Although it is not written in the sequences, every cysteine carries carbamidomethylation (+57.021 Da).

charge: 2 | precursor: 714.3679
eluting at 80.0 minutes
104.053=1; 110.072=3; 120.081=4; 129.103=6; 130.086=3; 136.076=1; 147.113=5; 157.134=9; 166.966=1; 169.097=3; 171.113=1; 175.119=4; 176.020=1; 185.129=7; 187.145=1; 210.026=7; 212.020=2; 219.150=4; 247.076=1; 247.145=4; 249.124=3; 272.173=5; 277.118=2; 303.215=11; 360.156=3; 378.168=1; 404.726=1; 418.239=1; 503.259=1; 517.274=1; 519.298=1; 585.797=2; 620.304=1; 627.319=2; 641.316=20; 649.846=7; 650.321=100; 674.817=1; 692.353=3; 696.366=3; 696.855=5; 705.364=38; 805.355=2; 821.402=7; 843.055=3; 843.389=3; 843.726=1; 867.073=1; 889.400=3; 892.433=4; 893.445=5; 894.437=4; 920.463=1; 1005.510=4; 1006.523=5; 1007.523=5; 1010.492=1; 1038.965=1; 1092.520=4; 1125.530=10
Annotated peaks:
- 147.11: y(1)
- 303.22: y(2)
- 418.24: y(3)
- 404.73: y(6)^2
- 649.85: y(10)^2
- 277.12: b(2)
- 378.17: b(3)
- 620.30: b(5)
- 1010.49: b(8)
- 1125.53: b(9)
- 641.32: b(10)^2
- 129.10: y(1)-H2O
- 130.09: y(1)-NH3
- 920.46: y(7)-NH3
- 517.27: y(8)-NH3^2
- 360.16: b(3)-H2O
- 249.12: a(2)
- 705.36: prec-H2O^2
- 120.08: immonium F
Top candidate: EFTLEFSRDRK
How sure: 0.99
Elemental formula: C63H98N18O20
Calculated mass: 1426.7205 Da
Precursor mass error: +0.5 ppm
Matched intensity: 34%
Neutral mass: 1426.721 Da
Order not shown by the fragments: L4-E5, F6-R8

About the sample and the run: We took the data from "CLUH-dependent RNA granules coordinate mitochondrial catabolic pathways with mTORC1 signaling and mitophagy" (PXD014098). organism=Mus musculus. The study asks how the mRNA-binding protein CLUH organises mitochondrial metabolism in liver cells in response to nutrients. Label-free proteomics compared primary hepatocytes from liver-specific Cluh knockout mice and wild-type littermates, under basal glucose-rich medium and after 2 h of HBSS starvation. Conditions of this sample: material: primary hepatocytes; genotype: liver-specific Cluh knockout. Proteins were proteolysed with trypsin. Mass spectrometer: Q Exactive. Fragmentation method: HCD.